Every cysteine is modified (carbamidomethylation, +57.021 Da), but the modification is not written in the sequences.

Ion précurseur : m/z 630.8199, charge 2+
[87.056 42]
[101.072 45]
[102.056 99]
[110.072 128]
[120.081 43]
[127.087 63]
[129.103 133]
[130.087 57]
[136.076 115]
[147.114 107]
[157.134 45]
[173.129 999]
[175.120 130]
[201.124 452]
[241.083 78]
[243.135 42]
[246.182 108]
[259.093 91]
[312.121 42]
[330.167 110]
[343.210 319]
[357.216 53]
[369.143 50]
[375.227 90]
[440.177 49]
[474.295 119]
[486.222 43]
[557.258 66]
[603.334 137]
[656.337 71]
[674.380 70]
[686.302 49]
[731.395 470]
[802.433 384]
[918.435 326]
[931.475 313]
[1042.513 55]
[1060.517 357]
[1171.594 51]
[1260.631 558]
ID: SLEEAGAEVEVK, near certain
PTMs: none
Calculated mass: 1259.6245 Da
Share of listed intensity explained: 74%
Backbone bonds with an ion: 10 of 11
Protein's organism: Enterobacter cloacae
Precursor neutral mass: 1259.625 Da
Order not fixed by the main ion series: S1-L2
Peaks accounted for: 147.114 = y1, 246.182 = y2, 375.227 = y3, 474.295 = y4, 603.334 = y5, 674.380 = y6, 731.395 = y7, 802.433 = y8, 931.475 = y9, 1060.517 = y10, 201.124 = b2, 330.167 = b3, 129.103 = y1-H2O, 130.087 = y1-NH3, 357.216 = y3-H2O, 1042.513 = y10-H2O, 173.129 = a2, 1260.631 = parent, 241.083 = int(EE-H2O), 243.135 = int(LE), 259.093 = int(EE), 102.056 = Imm-E

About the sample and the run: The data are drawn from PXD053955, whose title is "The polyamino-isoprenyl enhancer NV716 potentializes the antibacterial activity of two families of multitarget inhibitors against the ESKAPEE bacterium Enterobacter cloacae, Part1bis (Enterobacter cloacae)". In terms of species, the sample is from Enterobacter cloacae. The study tests whether the membrane-permeabilizing enhancer NV716 lets oxadiazolone (OX) and cyclipostin/cyclophostin (CyC) inhibitors act on Enterobacter cloacae. It identifies their protein targets by click-chemistry activity-based protein profiling. Cultures were treated with alkyne probes iBPyneOX or CyC32yne plus NV716, or DMSO plus NV716 as the control. Biotin-clicked proteins were enriched on streptavidin and compared by label-free quantification. Sample details: strain: ATCC 23355; material: cell lysate; extract: streptavidin enrichment of click-labelled proteins. The peptides come from proteins digested with trypsin. The instrument used was Q Exactive Plus. Where isotope peaks gave a fragment's charge, it was converted to its singly charged m/z.